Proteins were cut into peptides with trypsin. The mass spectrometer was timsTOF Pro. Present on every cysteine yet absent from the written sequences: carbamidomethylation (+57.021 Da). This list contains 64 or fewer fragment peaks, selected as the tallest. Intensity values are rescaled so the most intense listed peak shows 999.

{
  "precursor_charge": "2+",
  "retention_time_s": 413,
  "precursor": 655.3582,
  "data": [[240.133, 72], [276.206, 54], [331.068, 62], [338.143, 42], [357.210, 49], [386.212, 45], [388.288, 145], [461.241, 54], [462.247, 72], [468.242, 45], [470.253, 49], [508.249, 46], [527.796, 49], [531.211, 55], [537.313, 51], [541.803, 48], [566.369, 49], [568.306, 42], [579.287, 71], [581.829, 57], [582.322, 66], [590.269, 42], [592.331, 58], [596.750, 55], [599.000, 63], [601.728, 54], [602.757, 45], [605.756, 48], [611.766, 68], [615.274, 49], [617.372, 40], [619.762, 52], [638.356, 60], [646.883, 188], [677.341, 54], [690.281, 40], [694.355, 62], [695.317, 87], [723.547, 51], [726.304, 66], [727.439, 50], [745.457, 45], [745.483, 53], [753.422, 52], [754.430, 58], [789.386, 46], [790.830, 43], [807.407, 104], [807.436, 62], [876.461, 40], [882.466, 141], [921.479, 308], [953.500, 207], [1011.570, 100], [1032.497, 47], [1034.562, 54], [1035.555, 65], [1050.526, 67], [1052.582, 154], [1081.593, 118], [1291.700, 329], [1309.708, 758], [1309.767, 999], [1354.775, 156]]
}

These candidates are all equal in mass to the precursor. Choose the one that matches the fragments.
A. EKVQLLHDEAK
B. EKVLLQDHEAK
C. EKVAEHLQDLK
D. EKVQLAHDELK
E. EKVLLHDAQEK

Candidate C, EKVAEHLQDLK.

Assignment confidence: 99%
Labelled peaks:
ion	m/z
b_2-H2O	240.133
b_3	357.210
b_8^2+	468.242
y_10-H2O^2+	581.829
y_10-NH3^2+	582.322
b_6	694.355
y_6	753.422
b_7	807.436
y_7	882.466
y_8	953.500
b_9-H2O	1032.497
y_9-H2O	1034.562
y_9-NH3	1035.555
b_9	1050.526
y_9	1052.582
parent	1309.708